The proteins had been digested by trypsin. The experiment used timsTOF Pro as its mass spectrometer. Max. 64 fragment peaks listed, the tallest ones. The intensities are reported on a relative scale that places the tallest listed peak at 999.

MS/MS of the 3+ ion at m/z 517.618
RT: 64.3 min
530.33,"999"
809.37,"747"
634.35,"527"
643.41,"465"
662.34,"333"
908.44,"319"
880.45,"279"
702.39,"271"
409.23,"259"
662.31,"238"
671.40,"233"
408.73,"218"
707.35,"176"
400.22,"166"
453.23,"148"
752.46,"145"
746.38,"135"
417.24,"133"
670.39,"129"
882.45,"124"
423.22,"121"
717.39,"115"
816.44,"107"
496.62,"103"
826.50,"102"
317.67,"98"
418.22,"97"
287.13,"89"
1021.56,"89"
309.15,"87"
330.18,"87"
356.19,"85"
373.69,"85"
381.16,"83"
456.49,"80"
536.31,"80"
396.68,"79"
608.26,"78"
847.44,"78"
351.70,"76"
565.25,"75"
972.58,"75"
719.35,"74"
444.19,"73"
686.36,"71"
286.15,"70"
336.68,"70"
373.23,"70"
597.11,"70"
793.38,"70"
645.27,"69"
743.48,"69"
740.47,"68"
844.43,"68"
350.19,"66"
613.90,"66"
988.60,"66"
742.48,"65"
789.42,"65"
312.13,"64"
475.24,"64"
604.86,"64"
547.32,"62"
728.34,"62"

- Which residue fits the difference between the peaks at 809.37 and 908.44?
  The gap is 99.07, which matches valine (V), residue mass 99.07.

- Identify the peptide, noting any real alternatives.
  {"FNRPFM(+15.99)VLIIER": 0.99}

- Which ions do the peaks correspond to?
  286.15 → y2-H2O
287.13 → y2-NH3
396.68 → b6-NH3++
400.22 → y3-NH3
417.24 → y3
418.22 → b3
530.33 → y4
643.41 → y5
662.34 → b5
670.39 → y11-CH4SO++
702.39 → y11++
742.48 → y6
809.37 → b6
880.45 → a7
908.44 → b7
972.58 → y8-CH4SO

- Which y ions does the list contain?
  y3, y4, y5, y6 and y11.

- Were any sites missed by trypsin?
  It has none.